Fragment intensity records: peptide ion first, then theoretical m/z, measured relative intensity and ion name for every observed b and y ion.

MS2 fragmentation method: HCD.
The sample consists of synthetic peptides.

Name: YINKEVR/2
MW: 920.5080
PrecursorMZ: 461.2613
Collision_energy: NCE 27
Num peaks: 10
175.119 12 y(1)
274.187 5 y(2)
277.155 18 b(2)
323.188 31 y(5)(2+)
379.730 20 y(6)(2+)
403.230 14 y(3)
531.325 13 y(4)
645.368 100 y(5)
747.404 3 b(6)
758.452 10 y(6)

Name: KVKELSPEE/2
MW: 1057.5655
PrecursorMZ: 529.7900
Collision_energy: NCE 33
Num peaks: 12
148.060 43 y(1)
228.171 9 b(2)
277.103 7 y(2)
374.156 100 y(3)
391.742 23 b(7)(2+)
456.263 30 b(8)(2+)
461.188 23 y(4)
598.392 19 b(5)
685.424 67 b(6)
831.409 20 y(7)
911.520 23 b(8)
930.478 17 y(8)

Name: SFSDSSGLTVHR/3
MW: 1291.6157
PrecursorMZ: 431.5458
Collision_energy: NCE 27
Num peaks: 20
156.593 2 y(2)(2+)
175.119 26 y(1)
206.127 3 y(3)(2+)
235.108 35 b(2)
256.651 9 y(4)(2+)
312.178 33 y(2)
313.193 7 y(5)(2+)
341.703 11 y(6)(2+)
385.219 13 y(7)(2+)
411.246 28 y(3)
428.735 46 y(8)(2+)
486.249 21 y(9)(2+)
512.294 78 y(4)
529.765 100 y(10)(2+)
603.299 5 y(11)(2+)
625.378 18 y(5)
682.399 49 y(6)
769.432 32 y(7)
856.464 30 y(8)
971.490 2 y(9)

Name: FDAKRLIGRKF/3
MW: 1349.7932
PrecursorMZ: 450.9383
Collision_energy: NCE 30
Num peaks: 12
166.086 9 y(1)
263.103 14 b(2)
294.181 2 y(2)
309.672 1 b(5)(2+)
451.266 64 b(8)(2+)
507.304 5 y(4)
509.338 9 y(8)(2+)
544.856 80 y(9)(2+)
593.364 5 b(10)(2+)
602.370 100 y(10)(2+)
620.388 2 y(5)
733.472 2 y(6)

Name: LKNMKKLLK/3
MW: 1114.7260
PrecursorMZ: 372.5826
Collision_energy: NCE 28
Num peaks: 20
147.113 38 y(1)
242.186 14 b(2)
251.192 3 y(4)(2+)
260.197 14 y(2)
315.239 2 y(5)(2+)
356.229 5 b(3)
373.281 11 y(3)
380.759 8 y(6)(2+)
428.775 28 b(7)(2+)
437.781 37 y(7)(2+)
485.318 11 b(8)(2+)
487.270 5 b(4)
501.376 19 y(4)
501.828 100 y(8)(2+)
615.365 13 b(5)
629.471 15 y(5)
743.460 9 b(6)
760.511 10 y(6)
856.544 15 b(7)
874.554 22 y(7)